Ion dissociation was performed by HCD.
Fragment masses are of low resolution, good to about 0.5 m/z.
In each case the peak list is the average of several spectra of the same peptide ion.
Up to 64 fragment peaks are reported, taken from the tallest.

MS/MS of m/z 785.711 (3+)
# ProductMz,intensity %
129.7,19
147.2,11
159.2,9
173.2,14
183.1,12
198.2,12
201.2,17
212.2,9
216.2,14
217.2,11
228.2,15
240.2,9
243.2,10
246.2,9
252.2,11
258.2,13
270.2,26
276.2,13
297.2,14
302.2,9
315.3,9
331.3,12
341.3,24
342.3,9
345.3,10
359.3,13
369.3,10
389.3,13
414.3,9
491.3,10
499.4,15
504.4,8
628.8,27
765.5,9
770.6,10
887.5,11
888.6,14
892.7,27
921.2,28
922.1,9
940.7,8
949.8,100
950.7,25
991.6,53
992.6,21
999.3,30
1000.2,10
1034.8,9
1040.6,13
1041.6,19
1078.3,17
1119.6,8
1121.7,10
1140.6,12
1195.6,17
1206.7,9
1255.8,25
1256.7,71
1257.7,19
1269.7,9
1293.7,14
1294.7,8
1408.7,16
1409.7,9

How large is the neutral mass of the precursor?
Mass (neutral) 2354.111 Da, computed as (m/z − 1.00728) × 3.

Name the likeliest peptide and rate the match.
LSSAVGGPFMDSSKPENFDLEK
Reliability: 0.99

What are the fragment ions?
| m/z | ion |
|---|---|
| 147.2 | y(1) |
| 276.2 | y(2) |
| 389.3 | y(3) |
| 504.4 | y(4) |
| 765.5 | y(6) |
| 991.6 | y(8) |
| 1119.6 | y(9) |
| 1206.7 | y(10) |
| 1293.7 | y(11) |
| 1408.7 | y(12) |
| 770.6 | y(13)²⁺ |
| 892.7 | y(15)²⁺ |
| 921.2 | y(16)²⁺ |
| 949.8 | y(17)²⁺ |
| 999.3 | y(18)²⁺ |
| 1034.8 | y(19)²⁺ |
| 1078.3 | y(20)²⁺ |
| 1121.7 | y(21)²⁺ |
| 201.2 | b(2) |
| 359.3 | b(4) |
| 1040.6 | b(20)²⁺ |
| 183.1 | b(2)-H2O |
| 270.2 | b(3)-H2O |
| 341.3 | b(4)-H2O |
| 173.2 | a(2) |
| 331.3 | a(4) |
| 258.2 | y(2)-H2O or b(6)²⁺ |
| 992.6 | y(8) M+1 |
| 1294.7 | y(11) M+1 |
| 1409.7 | y(12) M+1 |

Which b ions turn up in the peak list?
b2, b4 and b20.

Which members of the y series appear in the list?
y1, y2, y3, y4, y6, y8, y9, y10, y11, y12, y13, y15, y16, y17, y18, y19, y20 and y21.